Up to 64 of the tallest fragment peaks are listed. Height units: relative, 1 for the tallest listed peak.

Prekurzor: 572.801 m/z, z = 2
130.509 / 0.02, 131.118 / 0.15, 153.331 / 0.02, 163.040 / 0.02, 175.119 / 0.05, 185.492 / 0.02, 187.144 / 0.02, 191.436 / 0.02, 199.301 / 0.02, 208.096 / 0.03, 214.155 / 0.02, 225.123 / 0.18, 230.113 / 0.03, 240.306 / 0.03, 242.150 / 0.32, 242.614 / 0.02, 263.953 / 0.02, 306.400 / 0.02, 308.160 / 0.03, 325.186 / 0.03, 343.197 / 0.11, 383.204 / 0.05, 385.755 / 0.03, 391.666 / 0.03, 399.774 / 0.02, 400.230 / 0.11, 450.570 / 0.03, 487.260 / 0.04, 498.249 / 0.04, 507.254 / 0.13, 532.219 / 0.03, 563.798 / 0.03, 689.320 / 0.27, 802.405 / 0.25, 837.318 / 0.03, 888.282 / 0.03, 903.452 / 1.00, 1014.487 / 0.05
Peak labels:
- y1 +R, 175.119
- y3 +PQ, 400.230
- y4 +S, 487.260
- y6 +DS, 689.320
- y7 +L, 802.405
- y8 +T, 903.452
- b2 +IQ, 242.150
- b3 +T, 343.197
- y3-NH3, 383.204
- y9-NH3, 1014.487
- y9-H2O^2+, 507.254
- b2-NH3, 225.123
- b3-H2O, 325.186
- a2, 214.155
- precursor-H2O^2+, 563.798
- QT internal, 230.113
Rank 1: IQTLDSSPQR
Estimated confidence: 99%
Modified residues: none
Elemental formula: C47H81N15O18
Monoisotopic mass: 1143.5884 Da
Explained intensity: 80%
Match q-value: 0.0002
Protein's organism: Candidatus Thiodictyon
Residues whose order the peaks leave open: I1-Q2, D5-S6, P8-Q9

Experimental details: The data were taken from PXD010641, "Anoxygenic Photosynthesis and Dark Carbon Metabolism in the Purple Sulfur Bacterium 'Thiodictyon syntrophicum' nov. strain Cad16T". Derived from Candidatus Thiodictyon syntrophicum str. Cad16. Purple sulfur bacterium str. Cad16T cultures were incubated in dialysis bags in the Lake Cadagno chemocline for three months. Samples were taken during day (light) and night (dark) to compare the proteome by label-free quantitative proteomics. Sample details: strain: Cad16T; genome: GCA_002813775.1; material: cells from in situ dialysis bag culture; medium: autotrophic Pfennig's medium II; setting: Lake Cadagno chemocline, in situ. Digestion enzyme: trypsin. Instrument: Q Exactive (fragmentation by HCD).